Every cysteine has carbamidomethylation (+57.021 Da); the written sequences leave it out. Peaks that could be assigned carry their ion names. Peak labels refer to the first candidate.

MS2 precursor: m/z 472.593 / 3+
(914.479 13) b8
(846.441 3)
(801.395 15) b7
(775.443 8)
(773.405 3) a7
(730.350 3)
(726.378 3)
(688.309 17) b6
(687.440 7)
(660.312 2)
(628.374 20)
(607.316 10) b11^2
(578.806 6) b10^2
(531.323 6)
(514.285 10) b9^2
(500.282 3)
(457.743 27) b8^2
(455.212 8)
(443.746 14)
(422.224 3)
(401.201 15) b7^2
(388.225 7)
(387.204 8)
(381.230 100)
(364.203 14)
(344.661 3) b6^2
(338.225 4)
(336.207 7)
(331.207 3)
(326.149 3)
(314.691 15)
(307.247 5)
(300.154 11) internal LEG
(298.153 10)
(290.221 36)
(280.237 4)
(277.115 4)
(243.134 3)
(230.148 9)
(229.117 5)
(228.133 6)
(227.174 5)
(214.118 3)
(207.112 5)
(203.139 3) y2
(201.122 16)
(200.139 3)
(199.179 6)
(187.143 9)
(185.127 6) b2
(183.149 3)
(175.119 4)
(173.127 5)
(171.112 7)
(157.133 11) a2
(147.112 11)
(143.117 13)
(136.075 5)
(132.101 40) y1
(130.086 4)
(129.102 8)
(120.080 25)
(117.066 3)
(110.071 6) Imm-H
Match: ALNDHHILLEGAL
Est. probability: 0.99
Chemical formula: C63H102N18O19 | Matched intensity: 30% | Bonds covered: 8 of 12 | Protein: Fructose-bisphosphate aldolase (fba, Q86A67) | Specificity: one end was not made by the enzyme | Residues whose order the peaks leave open: A1-L2, N3-H6

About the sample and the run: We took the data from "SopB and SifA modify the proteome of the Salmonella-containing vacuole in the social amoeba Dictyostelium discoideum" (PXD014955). The study covers Dictyostelium discoideum and Salmonella enterica subsp. enterica serovar Typhimurium str. 14028S. The sample: fraction: gel slice 6. Peptides were generated by digestion with trypsin. Mass spectrometer Q Exactive, fragmentation HCD.